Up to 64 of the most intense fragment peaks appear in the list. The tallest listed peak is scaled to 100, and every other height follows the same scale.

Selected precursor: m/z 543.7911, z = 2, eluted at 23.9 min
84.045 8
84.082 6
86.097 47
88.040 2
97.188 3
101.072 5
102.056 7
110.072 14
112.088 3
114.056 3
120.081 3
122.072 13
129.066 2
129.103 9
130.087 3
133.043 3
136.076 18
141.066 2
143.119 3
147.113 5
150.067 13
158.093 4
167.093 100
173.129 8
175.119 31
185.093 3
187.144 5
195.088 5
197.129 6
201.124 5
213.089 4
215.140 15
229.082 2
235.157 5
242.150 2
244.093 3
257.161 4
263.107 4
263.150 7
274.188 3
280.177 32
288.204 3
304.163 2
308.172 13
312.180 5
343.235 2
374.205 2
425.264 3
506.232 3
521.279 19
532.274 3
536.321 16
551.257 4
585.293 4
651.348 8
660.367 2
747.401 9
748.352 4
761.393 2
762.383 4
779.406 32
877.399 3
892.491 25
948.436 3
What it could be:
* [+57.0215]-HLQDYVVR - 45%
* H[+57.0215]LQDYVVR - 45%
Precursor neutral mass: 1085.568 Da
Peaks accounted for, taking the likeliest candidate:
| m/z | ion |
|---|---|
| 175.119 | y1+ +R |
| 274.188 | y2+ +V |
| 536.321 | y4+ +YV |
| 651.348 | y5+ +D |
| 779.406 | y6+ +Q |
| 892.491 | y7+ +L |
| 195.088 | b1+ +[+57.0215]-H |
| 308.172 | b2+ +L |
| 551.257 | b4+ +QD |
| 158.093 | y1-NH3+ |
| 257.161 | y2-NH3+ |
| 761.393 | y6-H2O+ |
| 762.383 | y6-NH3+ |
| 167.093 | a1+ |
| 280.177 | a2+ |
| 242.150 | internal LQ |
| 244.093 | internal QD |
| 84.045 | imm. Q-NH3 |
| 86.097 | imm. L/I |
| 88.040 | imm. D |
| 101.072 | imm. Q |
| 110.072 | imm. H |
| 112.088 | imm. R-NH3 |
| 136.076 | imm. Y |

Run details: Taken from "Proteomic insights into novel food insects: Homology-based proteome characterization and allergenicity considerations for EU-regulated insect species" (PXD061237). Sample details: material: dried whole insect powder. The protease used was trypsin. Measurements were performed with Q Exactive HF as the instrument.